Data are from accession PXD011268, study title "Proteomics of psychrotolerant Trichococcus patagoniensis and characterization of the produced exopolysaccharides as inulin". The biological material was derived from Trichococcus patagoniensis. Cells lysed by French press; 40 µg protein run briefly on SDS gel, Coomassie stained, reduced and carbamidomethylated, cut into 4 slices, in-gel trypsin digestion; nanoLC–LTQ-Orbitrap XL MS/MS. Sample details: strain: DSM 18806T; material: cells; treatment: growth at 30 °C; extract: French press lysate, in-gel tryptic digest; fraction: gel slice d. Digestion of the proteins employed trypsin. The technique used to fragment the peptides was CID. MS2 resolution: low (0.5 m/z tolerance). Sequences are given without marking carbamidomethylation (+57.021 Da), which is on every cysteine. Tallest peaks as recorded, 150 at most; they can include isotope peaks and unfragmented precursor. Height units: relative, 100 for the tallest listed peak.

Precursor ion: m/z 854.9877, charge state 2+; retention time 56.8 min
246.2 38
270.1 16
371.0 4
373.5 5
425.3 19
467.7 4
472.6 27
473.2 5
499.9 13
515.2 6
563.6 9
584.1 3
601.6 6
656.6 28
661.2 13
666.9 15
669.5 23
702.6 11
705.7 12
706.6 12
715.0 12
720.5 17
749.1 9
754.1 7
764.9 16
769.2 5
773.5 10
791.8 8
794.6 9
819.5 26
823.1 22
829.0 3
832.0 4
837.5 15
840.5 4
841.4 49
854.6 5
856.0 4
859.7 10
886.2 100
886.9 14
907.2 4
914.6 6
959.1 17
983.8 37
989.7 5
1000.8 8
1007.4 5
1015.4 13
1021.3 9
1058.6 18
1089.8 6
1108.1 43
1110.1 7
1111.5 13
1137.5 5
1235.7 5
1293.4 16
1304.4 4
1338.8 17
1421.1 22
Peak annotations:
  473.2 y4
  886.2 y8
  1015.4 y9
  669.5 y12++
  371.0 b3
  823.1 b7
  1007.4 b9
  1108.1 b10
  1293.4 b12
  584.1 y5-NH3
Candidate peptides:
- [Acetyl]-SQLPLIEAITQGQLR (confidence 0.98)
Mods: acetylation on the N-terminus
Formula: C75H129N21O24
Monoisotopic mass: 1707.9519 Da
Precursor error: +5.2 ppm
Share of listed intensity explained: 27%
Backbone bonds with an ion: 7 of 14
From protein: Large ribosomal subunit protein bL19 (rplS, A0A2T5IAE0)
Residues: 2-16
Order not shown by the fragments: S1-L3, P4-I6, A8-I9, Q13-R15